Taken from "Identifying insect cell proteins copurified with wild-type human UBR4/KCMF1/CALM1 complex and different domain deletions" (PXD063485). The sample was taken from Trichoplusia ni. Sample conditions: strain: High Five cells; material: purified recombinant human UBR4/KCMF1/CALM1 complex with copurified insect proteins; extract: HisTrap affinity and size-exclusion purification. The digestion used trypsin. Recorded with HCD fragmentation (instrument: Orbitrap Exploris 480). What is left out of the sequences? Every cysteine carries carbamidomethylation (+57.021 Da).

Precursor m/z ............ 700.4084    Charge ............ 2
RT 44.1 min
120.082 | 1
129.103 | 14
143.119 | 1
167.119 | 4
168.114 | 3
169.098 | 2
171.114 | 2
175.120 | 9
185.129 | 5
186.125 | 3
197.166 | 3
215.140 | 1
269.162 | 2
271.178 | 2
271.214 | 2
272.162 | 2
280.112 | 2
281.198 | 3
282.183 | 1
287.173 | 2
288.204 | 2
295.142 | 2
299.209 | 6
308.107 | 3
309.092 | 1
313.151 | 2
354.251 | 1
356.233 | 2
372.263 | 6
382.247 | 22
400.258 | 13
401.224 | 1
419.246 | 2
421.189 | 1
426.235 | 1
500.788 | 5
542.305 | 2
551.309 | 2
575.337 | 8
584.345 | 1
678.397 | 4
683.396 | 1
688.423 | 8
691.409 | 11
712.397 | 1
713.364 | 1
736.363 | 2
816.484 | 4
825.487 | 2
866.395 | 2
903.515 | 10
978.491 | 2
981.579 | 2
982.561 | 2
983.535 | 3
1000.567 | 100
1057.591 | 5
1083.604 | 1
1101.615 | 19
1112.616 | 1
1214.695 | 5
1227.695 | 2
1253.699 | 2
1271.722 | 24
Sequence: KGLTPSQIGVMLR
Confidence: very strong, 99%
Mods: none; Precursor mass error: +0.4 ppm; Protein: Small ribosomal subunit protein uS15 (LOC113500060, A0A7E5W784); Protein positions: 43-55; Taxon: Trichoplusia ni; Order not fixed by the main ion series: G9-V10
Fragment assignments:
120.082 | 1 <unassigned>
129.103 | 14 <unassigned>
143.119 | 1 <internal-GL-CO>
167.119 | 4 <unassigned>
168.114 | 3 <b2-H2O>
169.098 | 2 <b2-NH3>
171.114 | 2 <internal-GL>
175.120 | 9 <y1>
185.129 | 5 <unassigned>
186.125 | 3 <b2>
197.166 | 3 <unassigned>
215.140 | 1 <internal-LT>
269.162 | 2 <unassigned>
271.178 | 2 <y2-NH3>
271.214 | 2 <a3>
272.162 | 2 <internal-GLT>
280.112 | 2 <unassigned>
281.198 | 3 <b3-H2O>
282.183 | 1 <b3-NH3>
287.173 | 2 <unassigned>
288.204 | 2 <y2>
295.142 | 2 <internal-PSQ-H2O>
299.209 | 6 <b3>
308.107 | 3 <unassigned>
309.092 | 1 <unassigned>
313.151 | 2 <internal-PSQ>
354.251 | 1 <unassigned>
356.233 | 2 <unassigned>
372.263 | 6 <a4>
382.247 | 22 <b4-H2O>
400.258 | 13 <b4>
401.224 | 1 <internal-IGVM>
419.246 | 2 <y3>
421.189 | 1 <unassigned>
426.235 | 1 <internal-PSQI>
500.788 | 5 <y9²⁺>
542.305 | 2 <y10-H2O²⁺>
551.309 | 2 <y10²⁺>
575.337 | 8 <y5>
584.345 | 1 <b6>
678.397 | 4 <unassigned>
683.396 | 1 <unassigned>
688.423 | 8 <y6>
691.409 | 11 <parent-H2O²⁺>
712.397 | 1 <b7>
713.364 | 1 <unassigned>
736.363 | 2 <unassigned>
816.484 | 4 <y7>
825.487 | 2 <b8>
866.395 | 2 <unassigned>
903.515 | 10 <y8>
978.491 | 2 <unassigned>
981.579 | 2 <b10>
982.561 | 2 <y9-H2O>
983.535 | 3 <y9-NH3>
1000.567 | 100 <y9>
1057.591 | 5 <unassigned>
1083.604 | 1 <y10-H2O>
1101.615 | 19 <y10>
1112.616 | 1 <b11>
1214.695 | 5 <y11>
1227.695 | 2 <unassigned>
1253.699 | 2 <unassigned>
1271.722 | 24 <y12>